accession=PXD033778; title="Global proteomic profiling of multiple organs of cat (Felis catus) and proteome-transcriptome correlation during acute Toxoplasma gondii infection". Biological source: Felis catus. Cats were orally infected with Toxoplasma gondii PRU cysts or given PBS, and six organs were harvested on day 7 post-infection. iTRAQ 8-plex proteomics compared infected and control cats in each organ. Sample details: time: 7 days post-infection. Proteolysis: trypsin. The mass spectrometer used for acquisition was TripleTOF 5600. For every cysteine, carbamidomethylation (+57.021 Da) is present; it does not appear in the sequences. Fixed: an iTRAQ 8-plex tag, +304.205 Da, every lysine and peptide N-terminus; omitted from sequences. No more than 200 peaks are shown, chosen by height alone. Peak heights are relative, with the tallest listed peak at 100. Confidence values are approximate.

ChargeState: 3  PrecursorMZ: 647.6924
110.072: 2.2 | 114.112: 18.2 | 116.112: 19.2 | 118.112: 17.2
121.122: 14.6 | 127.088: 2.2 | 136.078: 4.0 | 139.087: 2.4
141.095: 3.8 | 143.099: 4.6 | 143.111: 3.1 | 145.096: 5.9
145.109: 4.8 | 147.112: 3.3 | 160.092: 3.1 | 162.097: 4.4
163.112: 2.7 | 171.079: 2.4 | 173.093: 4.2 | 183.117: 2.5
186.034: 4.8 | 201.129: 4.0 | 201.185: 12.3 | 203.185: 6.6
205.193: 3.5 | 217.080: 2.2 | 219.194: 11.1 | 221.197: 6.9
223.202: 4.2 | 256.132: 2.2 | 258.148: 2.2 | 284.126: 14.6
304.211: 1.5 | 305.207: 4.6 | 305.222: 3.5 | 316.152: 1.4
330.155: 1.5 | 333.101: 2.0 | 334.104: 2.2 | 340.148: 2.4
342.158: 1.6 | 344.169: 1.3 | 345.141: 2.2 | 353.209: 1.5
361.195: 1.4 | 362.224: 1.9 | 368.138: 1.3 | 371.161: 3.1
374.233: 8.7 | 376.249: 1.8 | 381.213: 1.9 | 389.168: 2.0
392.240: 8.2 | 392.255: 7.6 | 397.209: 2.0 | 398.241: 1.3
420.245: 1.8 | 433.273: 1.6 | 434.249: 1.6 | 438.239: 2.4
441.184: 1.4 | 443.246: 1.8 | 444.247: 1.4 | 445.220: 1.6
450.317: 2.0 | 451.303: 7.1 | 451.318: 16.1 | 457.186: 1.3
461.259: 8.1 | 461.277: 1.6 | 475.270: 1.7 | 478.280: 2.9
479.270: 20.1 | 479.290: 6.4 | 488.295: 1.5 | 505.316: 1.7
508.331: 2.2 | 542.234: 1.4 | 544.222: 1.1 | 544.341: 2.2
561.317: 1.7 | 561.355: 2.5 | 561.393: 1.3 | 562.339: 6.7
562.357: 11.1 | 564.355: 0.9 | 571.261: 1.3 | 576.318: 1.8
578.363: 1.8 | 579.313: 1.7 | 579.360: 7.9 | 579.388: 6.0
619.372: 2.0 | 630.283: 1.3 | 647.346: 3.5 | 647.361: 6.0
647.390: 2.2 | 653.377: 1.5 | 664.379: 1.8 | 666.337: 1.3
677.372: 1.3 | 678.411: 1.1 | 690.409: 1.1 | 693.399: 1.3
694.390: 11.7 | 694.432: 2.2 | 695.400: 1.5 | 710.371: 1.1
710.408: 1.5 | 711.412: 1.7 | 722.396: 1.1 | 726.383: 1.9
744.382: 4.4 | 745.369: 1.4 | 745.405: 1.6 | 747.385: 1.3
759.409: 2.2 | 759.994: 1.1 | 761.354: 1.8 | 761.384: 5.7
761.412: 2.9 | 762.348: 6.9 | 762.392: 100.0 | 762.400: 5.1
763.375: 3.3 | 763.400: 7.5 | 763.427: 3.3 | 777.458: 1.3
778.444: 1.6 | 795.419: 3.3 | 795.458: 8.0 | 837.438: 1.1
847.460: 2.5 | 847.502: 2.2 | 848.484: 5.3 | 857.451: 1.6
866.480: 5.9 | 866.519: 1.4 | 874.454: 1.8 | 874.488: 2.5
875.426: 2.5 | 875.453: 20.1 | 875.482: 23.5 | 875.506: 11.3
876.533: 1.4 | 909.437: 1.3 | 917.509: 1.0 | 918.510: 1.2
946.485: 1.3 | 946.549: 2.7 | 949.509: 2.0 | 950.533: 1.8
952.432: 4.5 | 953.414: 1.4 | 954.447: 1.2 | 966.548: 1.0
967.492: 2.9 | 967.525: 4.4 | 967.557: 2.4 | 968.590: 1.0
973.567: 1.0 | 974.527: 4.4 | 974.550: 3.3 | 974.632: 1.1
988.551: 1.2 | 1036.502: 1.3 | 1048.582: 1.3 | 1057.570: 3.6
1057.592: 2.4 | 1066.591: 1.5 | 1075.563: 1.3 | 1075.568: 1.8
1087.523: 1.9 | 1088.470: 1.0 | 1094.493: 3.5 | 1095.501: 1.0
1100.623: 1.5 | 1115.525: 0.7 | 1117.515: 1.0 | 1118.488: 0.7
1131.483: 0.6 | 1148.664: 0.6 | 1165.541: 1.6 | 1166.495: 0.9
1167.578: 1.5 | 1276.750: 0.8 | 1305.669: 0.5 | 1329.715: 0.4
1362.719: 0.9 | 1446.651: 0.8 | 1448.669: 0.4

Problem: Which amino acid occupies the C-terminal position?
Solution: Lysine, K.

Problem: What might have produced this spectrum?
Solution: SSPADLVTATDQK (confidence 0.99)

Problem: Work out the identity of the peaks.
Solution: 114.112 [reporter], 116.112 [reporter], 118.112 [reporter], 121.122 [reporter], 217.080 [int TD], 345.141 [int TDQ], 392.240 [b1], 397.209 [int PADL], 451.318 [y1], 461.259 [b2-H2O], 475.270 [y6-H2O^2+], 479.270 [b2], 562.357 [y2-NH3], 576.318 [b3], 677.372 [y3-NH3], 694.390 [y3], 744.382 [b5-H2O], 762.392 [b5], 763.400 [b5 13C], 795.458 [y4], 848.484 [y5-H2O], 857.451 [b6-H2O], 866.480 [y5], 875.482 [b6], 946.549 [a7], 949.509 [y6-H2O], 967.525 [y6], 974.550 [b7], 1048.582 [y7-H2O], 1057.592 [b8-H2O], 1066.591 [y7], 1075.568 [b8], 1362.719 [b11]

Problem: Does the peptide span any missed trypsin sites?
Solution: Missed cleavages: none.